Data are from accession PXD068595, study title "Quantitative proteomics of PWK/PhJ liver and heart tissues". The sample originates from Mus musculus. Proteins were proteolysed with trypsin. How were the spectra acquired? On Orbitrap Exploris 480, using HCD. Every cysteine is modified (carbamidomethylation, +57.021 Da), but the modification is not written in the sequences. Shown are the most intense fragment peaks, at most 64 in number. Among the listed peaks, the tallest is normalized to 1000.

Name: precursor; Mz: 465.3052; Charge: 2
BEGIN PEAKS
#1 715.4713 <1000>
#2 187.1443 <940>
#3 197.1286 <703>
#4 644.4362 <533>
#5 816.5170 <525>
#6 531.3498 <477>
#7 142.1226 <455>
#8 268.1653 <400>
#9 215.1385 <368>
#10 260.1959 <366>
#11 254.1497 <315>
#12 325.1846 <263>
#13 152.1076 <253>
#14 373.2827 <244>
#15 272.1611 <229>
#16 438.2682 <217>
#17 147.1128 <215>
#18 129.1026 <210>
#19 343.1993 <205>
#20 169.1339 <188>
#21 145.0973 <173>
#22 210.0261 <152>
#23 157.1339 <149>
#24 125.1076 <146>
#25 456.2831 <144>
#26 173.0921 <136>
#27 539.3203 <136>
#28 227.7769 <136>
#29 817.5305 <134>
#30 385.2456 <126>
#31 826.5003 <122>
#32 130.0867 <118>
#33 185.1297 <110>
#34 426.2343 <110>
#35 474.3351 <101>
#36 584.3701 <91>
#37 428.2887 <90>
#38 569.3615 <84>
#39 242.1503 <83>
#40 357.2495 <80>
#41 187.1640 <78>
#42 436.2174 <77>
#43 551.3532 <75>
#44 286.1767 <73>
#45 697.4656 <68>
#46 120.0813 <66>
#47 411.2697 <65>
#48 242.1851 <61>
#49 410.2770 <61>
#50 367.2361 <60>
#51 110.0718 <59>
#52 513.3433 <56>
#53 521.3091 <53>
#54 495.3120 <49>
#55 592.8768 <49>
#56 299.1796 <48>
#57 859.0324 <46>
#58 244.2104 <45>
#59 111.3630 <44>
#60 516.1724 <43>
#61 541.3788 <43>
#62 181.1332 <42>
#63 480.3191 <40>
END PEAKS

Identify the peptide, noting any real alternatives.
LTALGTILK - near certain

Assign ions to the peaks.
147.1128 (y1); 260.1959 (y2); 373.2827 (y3); 474.3351 (y4); 531.3498 (y5); 644.4362 (y6); 715.4713 (y7); 816.5170 (y8); 215.1385 (b2); 286.1767 (b3); 456.2831 (b5); 129.1026 (y1-18); 130.0867 (y1-17); 242.1851 (y2-18); 513.3433 (y5-18); 697.4656 (y7-18); 197.1286 (b2-18); 268.1653 (b3-18); 438.2682 (b5-18); 539.3203 (b6-18); 187.1443 (a2); 428.2887 (a5); 145.0973 (internal TA-28); 157.1339 (internal AL-28); 173.0921 (internal TA); 185.1297 (internal AL); 242.1503 (internal ALG); 254.1497 (internal LGT-18); 272.1611 (internal LGT); 343.1993 (internal TALG); 385.2456 (internal LGTI)

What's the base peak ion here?
The peak at m/z 715.4713 is y7: the last 7 residues (ALGTILK), charge 1+.

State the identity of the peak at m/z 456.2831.
m/z 456.2831 is b5: the first 5 residues (LTALG), charge 1+.

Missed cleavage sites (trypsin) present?
No site was missed.